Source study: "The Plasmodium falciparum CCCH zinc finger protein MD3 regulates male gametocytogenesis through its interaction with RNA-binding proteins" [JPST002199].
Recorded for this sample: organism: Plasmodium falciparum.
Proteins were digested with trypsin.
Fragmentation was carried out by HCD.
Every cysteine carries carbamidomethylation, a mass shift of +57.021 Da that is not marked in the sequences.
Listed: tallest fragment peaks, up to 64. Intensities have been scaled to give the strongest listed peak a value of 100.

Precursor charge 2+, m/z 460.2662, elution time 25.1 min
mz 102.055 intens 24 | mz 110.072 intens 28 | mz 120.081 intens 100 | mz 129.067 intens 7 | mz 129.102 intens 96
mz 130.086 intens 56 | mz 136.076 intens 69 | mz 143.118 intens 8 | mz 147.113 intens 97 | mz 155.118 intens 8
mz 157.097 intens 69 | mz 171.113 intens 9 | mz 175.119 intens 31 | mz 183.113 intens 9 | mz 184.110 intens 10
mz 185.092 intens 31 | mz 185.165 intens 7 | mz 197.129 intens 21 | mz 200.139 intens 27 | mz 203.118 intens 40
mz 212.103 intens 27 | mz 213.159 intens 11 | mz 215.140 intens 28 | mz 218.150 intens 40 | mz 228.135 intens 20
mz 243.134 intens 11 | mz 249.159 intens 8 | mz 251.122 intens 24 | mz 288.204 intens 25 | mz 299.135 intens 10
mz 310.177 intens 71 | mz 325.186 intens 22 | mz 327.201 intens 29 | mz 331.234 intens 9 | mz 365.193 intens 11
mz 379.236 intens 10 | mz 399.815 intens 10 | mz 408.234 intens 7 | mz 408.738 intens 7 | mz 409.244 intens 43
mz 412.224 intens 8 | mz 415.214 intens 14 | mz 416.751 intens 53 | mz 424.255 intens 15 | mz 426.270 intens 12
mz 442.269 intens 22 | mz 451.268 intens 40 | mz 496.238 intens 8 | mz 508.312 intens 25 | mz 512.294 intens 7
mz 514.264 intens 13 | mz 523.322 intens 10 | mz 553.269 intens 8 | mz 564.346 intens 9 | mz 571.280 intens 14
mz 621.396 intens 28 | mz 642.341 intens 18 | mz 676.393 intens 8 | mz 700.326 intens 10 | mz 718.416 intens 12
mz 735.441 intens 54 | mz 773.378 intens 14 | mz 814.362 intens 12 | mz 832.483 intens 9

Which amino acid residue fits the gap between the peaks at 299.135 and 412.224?
Taking the difference yields 113.089, in agreement with leucine or isoleucine (L/I), residue mass 113.084.

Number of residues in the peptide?
8 residues in total.

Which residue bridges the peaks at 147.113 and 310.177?
With a residue mass of 163.063, tyrosine (Y) matches the gap of 163.064.

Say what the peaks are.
{"129.102": "y1-H2O+", "130.086": "y1-NH3+", "136.076": "immonium Y", "147.113": "y1+", "157.097": "a2+", "184.110": "int. PN-CO", "185.092": "b2+", "185.165": "int. LV-CO", "200.139": "int. NL-CO", "212.103": "int. PN", "213.159": "int. LV", "228.135": "int. NL", "299.135": "b3+", "310.177": "y2+", "325.186": "int. PNL", "327.201": "int. NLV", "408.234": "y7-NH3++", "408.738": "y7-NH3++ 13C", "409.244": "y3+", "412.224": "b4+", "416.751": "y7++", "424.255": "int. PNLV", "426.270": "int. NLVV", "508.312": "y4+", "523.322": "int. PNLVV", "621.396": "y5+", "718.416": "y6-NH3+", "735.441": "y6+", "832.483": "y7+"}

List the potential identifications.
SPNLVVYK, 99%
Probably co-isolated: ERLDGENIYIR [z=3] - y1+ 175.119, y2+ 288.204, y3+ 451.268, b4+ 514.264, b5+ 571.280, b6+ 700.326